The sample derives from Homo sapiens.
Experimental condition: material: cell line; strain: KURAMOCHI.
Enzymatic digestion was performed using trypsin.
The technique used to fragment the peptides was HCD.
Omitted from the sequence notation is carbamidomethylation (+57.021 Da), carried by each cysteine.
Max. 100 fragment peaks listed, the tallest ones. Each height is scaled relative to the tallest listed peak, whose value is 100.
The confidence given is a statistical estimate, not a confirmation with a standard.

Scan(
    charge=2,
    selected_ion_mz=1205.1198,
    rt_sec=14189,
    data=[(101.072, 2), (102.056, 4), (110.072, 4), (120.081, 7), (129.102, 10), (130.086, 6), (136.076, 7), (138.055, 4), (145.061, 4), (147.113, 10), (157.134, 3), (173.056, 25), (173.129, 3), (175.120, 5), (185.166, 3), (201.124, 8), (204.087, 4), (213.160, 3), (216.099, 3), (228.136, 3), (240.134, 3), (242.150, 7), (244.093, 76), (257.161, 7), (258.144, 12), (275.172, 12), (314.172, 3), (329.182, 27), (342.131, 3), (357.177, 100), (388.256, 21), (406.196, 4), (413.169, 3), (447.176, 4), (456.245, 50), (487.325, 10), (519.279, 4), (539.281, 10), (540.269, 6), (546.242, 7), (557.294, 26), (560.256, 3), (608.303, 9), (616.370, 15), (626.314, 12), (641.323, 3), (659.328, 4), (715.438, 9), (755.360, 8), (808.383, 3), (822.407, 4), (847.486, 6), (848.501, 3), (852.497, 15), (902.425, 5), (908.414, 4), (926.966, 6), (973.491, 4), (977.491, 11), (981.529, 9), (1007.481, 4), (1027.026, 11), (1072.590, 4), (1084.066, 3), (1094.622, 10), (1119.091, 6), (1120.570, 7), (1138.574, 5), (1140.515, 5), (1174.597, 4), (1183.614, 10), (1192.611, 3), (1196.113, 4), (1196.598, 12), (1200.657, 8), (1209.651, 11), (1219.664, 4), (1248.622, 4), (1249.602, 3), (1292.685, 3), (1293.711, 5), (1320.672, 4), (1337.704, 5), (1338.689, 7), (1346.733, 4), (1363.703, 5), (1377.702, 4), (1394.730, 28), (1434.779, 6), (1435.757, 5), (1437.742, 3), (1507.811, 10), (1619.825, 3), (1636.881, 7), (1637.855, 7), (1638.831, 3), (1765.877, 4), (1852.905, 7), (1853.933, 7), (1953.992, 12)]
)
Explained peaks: y1 at 147.11, y2 at 275.17, y3 at 388.26, y4 at 487.33, y5 at 616.37, y6 at 715.44, y7 at 852.50, y8 at 981.53, y9 at 1094.62, y10 at 1209.65, y11 at 1337.70, y12 at 1394.73, y13 at 1507.81, y15 at 1765.88, y16²⁺ at 926.97, y17 at 1953.99, y17²⁺ at 977.49, y18²⁺ at 1027.03, y20²⁺ at 1119.09, b1 at 173.06, b2 at 244.09, b3 at 357.18, b4 at 456.25, b5 at 557.29, y1-H2O at 129.10, y1-NH3 at 130.09, y2-H2O at 257.16, y2-NH3 at 258.14, y10-NH3 at 1192.61, y11-NH3 at 1320.67, y12-NH3 at 1377.70, y14-NH3 at 1619.83, b5-H2O at 539.28, b6-H2O at 626.31, b7-H2O at 755.36, a1 at 145.06, a2 at 216.10, a3 at 329.18, precursor-H2O²⁺ at 1196.11, precursor-NH3²⁺ at 1196.60, int(VT-CO) at 173.13, int(IV-CO) at 185.17, int(VT) at 201.12, int(IV) at 213.16, int(LQ) at 242.15, int(TSEE) at 447.18, Imm-Q at 101.07, Imm-E at 102.06, Imm-H at 110.07
Assignment: (carb)-EAIVTSEELGQDLEHVEVLQK [almost certain]
Chemical formula: C103H169N27O39 | Theoretical neutral mass: 2408.2071 Da | Mass error: +7.4 ppm | Explained intensity: 73% | Bond coverage: 19 of 20 | Taxon: Homo sapiens | Stretches of unproven order: none